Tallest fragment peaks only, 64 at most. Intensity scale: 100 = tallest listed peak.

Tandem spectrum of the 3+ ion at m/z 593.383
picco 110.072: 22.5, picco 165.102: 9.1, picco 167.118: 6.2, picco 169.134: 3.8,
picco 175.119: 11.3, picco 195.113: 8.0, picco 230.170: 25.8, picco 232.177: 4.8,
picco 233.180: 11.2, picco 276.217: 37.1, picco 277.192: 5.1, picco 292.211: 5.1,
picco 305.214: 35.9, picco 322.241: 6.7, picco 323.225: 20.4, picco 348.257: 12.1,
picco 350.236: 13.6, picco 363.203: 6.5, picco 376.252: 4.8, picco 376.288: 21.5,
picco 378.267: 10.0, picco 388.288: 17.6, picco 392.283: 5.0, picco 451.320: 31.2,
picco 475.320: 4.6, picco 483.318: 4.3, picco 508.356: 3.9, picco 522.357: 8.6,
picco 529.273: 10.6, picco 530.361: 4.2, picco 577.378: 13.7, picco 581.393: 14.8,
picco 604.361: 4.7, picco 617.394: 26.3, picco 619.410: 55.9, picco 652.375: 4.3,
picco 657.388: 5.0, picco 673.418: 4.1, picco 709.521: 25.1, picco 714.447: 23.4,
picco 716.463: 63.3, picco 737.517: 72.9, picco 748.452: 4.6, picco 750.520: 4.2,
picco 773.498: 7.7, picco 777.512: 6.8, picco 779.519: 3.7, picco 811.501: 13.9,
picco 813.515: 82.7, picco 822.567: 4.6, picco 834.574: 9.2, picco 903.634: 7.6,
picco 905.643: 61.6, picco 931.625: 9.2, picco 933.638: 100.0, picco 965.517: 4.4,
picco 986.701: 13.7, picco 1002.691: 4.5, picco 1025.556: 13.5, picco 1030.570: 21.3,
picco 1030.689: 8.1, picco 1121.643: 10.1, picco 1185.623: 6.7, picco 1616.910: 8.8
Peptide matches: {"(+304.21)-K(+304.21)EVPPPAK(+304.21)": 0.99}
Bond coverage: 6 of 7 | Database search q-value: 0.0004 | Protein match: Titin (TTN, A0A9F5I8Y1) | Location: 8967-8974 | Measured neutral mass: 1777.127 Da | Residues whose order the peaks leave open: E2-V3
Ions assigned:
813.515: y5
737.517: b1
716.463: y4
619.410: y3
305.214: cleaved tag
451.320: y1
709.521: a1
522.357: y2
363.203: internal PPPA
483.318: b3++

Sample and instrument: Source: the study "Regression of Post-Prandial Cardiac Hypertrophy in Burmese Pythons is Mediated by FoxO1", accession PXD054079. The biological material was derived from Python bivittatus. Recorded for this sample: material: heart ventricle tissue; mixed: pooled feeding timepoints (TMT multiplex). Proteins were digested with trypsin. Note that the instrument was Q Exactive HF-X. Note that fragments of known charge are reported as if singly charged.